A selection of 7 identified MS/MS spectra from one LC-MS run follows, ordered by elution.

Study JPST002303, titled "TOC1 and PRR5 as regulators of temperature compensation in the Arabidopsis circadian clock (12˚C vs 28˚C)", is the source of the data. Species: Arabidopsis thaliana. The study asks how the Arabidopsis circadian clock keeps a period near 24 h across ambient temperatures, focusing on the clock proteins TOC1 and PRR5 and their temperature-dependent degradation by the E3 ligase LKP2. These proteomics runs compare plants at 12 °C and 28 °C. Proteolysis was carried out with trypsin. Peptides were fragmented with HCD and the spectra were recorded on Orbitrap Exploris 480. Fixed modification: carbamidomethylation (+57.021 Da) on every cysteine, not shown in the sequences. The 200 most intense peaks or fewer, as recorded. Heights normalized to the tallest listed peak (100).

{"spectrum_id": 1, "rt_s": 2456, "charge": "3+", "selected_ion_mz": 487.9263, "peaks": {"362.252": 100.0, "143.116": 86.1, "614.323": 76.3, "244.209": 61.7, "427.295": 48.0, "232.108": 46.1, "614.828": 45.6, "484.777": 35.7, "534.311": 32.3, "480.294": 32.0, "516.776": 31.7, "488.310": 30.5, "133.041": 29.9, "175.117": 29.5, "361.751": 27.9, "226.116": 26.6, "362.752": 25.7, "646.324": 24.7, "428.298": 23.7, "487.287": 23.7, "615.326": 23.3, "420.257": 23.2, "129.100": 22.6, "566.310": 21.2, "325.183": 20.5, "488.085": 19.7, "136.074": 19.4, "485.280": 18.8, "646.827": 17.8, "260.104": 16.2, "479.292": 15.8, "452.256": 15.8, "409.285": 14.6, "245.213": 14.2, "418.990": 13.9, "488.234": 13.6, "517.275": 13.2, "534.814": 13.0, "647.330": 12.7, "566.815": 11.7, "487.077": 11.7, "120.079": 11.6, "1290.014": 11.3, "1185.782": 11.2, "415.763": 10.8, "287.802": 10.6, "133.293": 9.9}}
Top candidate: AVCVEAGM[+15.9949]LALRR (confidence 0.90)
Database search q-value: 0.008; Residues the ladder does not order: A1-V2, A6-R12
Peak identities: 175.12 [y1], 452.26 [y8++], 516.78 [y9++], 566.31 [y10++], 646.32 [y11++], 420.26 [y8-CH4SO++], 484.78 [y9-CH4SO++], 534.31 [y10-CH4SO++], 614.32 [y11-CH4SO++], 143.12 [a2], 133.04 [imm. C(cam)], 485.28 [y9-CH4SO++ isotope], 517.28 [y9++ isotope], 534.81 [y10-CH4SO++ isotope], 566.82 [y10++ isotope], 614.83 [y11-CH4SO++ isotope], 615.33 [y11-CH4SO++ 2nd isotope], 646.83 [y11++ isotope], 647.33 [y11++ 2nd isotope]

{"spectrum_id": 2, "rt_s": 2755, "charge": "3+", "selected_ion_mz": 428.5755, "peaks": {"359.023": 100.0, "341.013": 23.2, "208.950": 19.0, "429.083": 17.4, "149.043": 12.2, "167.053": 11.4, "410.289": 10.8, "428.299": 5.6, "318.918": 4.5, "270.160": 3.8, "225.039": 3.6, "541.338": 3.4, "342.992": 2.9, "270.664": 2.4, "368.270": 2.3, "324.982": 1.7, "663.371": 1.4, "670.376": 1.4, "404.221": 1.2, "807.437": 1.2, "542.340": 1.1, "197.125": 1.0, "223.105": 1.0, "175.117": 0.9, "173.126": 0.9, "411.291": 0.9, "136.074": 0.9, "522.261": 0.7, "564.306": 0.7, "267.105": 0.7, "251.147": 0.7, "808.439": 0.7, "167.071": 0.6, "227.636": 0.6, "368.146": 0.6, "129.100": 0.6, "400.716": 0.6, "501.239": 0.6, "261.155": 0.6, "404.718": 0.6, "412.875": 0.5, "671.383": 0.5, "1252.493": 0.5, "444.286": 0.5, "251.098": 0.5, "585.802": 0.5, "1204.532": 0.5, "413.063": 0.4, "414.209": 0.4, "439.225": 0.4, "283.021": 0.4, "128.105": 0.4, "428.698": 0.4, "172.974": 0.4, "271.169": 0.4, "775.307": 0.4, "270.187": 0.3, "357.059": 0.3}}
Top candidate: LSYLHEPGVLR (confidence 0.90)
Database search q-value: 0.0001; Residues the ladder does not order: L1-L4, G8-L10
Peak identities: 175.12 [y1], 444.29 [y4], 541.34 [y5], 670.38 [y6], 807.44 [y7], 404.22 [y7++], 173.13 [a2], 136.07 [imm. Y], 404.72 [y7++ isotope], 542.34 [y5 isotope], 671.38 [y6 isotope], 808.44 [y7 isotope]

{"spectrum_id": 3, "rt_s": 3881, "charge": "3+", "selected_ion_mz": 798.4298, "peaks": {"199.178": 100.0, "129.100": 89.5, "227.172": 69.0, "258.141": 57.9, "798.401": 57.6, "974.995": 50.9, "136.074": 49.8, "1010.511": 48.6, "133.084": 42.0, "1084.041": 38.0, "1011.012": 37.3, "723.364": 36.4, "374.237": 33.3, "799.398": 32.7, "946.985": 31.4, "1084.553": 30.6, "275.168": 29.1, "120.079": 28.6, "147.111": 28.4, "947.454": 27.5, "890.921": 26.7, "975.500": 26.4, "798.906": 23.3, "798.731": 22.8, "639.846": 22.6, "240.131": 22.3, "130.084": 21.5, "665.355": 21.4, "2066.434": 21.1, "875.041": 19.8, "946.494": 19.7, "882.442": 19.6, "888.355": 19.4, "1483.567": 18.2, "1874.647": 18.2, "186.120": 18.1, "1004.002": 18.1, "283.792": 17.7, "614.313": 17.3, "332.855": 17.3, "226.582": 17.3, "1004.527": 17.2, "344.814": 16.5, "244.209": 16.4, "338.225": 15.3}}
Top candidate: LIFAGKQLEDGRTLADYNIQK (confidence 0.90)
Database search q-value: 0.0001; Residues the ladder does not order: G5-K6, Q7-D10, G11-D16, N18-I19
Peak identities: 147.11 [y1], 275.17 [y2], 665.36 [y5], 639.85 [y11++], 882.44 [y15++], 975.00 [y17++], 1010.51 [y18++], 1084.04 [y19++], 227.17 [b2], 374.24 [b3], 946.49 [b17++], 129.10 [y1-H2O], 130.08 [y1-NH3], 258.14 [y2-NH3], 186.12 [y3-NH3++], 947.45 [y8-NH3], 199.18 [a2], 120.08 [imm. F], 136.07 [imm. Y], 975.50 [y17++ isotope], 1011.01 [y18++ isotope]

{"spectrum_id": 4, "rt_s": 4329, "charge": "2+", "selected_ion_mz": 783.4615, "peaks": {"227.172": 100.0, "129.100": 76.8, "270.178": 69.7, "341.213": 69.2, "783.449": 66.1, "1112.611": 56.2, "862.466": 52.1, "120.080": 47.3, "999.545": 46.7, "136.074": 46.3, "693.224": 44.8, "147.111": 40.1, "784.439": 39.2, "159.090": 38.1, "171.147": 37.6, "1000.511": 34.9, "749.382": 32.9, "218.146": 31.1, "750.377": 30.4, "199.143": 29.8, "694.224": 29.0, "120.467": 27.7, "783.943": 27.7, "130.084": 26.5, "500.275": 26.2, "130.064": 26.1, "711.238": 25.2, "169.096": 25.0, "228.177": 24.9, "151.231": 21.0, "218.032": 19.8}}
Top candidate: VVAAILHLGNVNFAK (confidence 0.99)
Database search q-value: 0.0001; Residues the ladder does not order: G9-F13
Peak identities: 147.11 [y1], 218.15 [y2], 749.38 [y7], 862.47 [y8], 999.55 [y9], 500.28 [y9++], 1112.61 [y10], 199.14 [b2], 270.18 [b3], 341.21 [b4], 129.10 [y1-H2O], 130.08 [y1-NH3], 171.15 [a2], 783.45 [precursor++], 227.17 [internal IL], 120.08 [imm. F], 228.18 [internal IL isotope]

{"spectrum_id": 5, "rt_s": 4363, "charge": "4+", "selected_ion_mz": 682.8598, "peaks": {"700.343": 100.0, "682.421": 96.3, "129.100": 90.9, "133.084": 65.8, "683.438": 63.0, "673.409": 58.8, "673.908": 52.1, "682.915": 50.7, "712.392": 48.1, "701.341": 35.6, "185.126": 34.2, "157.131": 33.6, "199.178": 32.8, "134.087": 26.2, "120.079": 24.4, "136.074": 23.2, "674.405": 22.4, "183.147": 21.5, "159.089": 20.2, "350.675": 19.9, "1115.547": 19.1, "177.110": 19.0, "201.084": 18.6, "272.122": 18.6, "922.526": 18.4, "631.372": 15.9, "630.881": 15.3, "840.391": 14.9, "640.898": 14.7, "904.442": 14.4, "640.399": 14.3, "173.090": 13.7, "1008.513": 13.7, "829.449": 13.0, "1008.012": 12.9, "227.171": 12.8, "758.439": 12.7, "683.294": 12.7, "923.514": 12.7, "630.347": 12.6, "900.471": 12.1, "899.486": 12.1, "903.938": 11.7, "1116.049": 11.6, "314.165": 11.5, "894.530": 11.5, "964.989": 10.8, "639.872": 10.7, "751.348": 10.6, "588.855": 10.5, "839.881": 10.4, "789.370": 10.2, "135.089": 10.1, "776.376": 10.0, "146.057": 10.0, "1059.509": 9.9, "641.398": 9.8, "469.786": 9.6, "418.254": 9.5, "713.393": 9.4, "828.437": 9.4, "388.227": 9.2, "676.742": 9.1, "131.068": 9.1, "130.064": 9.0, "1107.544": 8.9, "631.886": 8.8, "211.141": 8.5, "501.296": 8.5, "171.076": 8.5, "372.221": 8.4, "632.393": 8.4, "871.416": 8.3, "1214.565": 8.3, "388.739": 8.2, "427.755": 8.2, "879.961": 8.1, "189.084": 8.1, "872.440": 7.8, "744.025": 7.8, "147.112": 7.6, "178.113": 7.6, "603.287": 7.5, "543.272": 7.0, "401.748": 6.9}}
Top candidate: ILVDRDPIKTSFEEWAKPGHFSR (confidence 0.90)
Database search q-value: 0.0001; Residues the ladder does not order: V3-D6, P7-I8, K9-T10, S11-A16, G19-R23
Peak identities: 603.29 [y5], 700.34 [y6], 350.68 [y6++], 828.44 [y7], 789.37 [y13++], 903.94 [y15++], 872.44 [y22+++], 227.17 [b2], 712.39 [b6], 922.53 [b8], 199.18 [a2], 894.53 [a8], 120.08 [imm. F], 159.09 [imm. W], 701.34 [y6 isotope], 713.39 [b6 isotope], 904.44 [y15++ isotope]

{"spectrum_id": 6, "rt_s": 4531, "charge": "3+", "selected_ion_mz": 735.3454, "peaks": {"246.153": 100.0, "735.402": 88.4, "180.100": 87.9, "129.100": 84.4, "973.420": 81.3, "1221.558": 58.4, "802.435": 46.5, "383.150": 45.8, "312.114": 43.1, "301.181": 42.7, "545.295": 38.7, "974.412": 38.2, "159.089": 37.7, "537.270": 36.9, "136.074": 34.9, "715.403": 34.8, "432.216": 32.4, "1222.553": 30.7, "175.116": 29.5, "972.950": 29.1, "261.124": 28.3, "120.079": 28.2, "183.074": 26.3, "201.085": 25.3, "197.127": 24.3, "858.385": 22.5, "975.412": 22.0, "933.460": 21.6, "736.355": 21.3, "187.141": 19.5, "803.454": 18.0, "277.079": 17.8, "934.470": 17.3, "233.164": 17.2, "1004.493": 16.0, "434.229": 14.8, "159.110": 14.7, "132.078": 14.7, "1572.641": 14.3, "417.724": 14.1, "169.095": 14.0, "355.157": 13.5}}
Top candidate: IM[+15.9949]EIDDHIGCAMSGLIADAR (confidence 0.90)
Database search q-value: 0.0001; Residues the ladder does not order: I1-M2, E3-I8, G9-M12, G14-L15, A17-D18
Peak identities: 175.12 [y1], 246.15 [y2], 432.22 [y4], 545.30 [y5], 715.40 [y7], 802.44 [y8], 1221.56 [y12], 261.12 [b2], 197.13 [b2-CH4SO], 1222.55 [y12 isotope]

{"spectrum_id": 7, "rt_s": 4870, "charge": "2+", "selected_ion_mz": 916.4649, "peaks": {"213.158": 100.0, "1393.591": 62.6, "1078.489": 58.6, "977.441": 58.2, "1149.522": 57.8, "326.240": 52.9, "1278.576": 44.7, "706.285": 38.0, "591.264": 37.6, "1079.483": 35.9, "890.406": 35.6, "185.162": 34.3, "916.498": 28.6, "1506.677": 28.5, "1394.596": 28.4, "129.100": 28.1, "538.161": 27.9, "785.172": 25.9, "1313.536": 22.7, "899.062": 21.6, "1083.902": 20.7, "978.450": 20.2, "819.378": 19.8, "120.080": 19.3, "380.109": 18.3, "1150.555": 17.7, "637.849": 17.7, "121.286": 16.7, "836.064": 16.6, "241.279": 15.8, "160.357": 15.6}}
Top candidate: VLLLDEATSALDAESER (confidence 0.99)
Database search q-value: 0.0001; Residues the ladder does not order: V1-L2, A13-R17
Peak identities: 591.26 [y5], 706.29 [y6], 819.38 [y7], 890.41 [y8], 977.44 [y9], 1078.49 [y10], 1149.52 [y11], 1278.58 [y12], 1393.59 [y13], 1506.68 [y14], 213.16 [b2], 326.24 [b3], 185.16 [a2], 978.45 [y9 isotope], 1394.60 [y13 isotope]